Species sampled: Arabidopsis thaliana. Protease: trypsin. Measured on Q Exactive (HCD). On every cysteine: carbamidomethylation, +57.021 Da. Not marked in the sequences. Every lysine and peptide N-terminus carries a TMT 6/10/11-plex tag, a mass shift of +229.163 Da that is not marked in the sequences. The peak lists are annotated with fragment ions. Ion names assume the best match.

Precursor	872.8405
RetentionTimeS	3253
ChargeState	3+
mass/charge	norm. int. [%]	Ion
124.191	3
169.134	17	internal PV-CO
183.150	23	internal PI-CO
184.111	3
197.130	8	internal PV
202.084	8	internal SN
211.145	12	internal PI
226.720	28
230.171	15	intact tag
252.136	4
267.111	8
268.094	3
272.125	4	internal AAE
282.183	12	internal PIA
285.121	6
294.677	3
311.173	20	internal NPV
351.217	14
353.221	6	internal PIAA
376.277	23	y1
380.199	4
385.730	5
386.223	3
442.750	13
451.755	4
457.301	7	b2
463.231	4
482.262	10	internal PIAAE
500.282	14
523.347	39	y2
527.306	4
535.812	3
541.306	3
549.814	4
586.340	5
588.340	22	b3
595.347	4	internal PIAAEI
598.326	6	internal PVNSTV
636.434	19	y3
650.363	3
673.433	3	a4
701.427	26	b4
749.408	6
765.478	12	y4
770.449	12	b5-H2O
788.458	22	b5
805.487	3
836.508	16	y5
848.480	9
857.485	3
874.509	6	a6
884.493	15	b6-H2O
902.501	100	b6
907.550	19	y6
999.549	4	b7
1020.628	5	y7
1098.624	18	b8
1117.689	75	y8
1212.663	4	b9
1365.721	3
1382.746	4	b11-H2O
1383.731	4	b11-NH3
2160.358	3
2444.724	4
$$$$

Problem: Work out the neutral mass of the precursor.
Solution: Mass (neutral) 2615.500 Da, computed as (m/z − 1.00728) × 3.

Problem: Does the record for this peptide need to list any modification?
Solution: No, none.

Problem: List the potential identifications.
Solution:
- INMISNPVNSTVPIAAEIFK [almost certain]

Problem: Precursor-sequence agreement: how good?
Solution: The theoretical value, m/z 872.8327, yields a relative error of +8.9 ppm.

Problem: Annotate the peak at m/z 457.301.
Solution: That peak, m/z 457.301, is b2: the first 2 residues (IN), charge 1+.

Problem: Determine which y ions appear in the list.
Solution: y1, y2, y3, y4, y5, y6, y7 and y8.

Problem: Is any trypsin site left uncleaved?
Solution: Missed cleavages: none.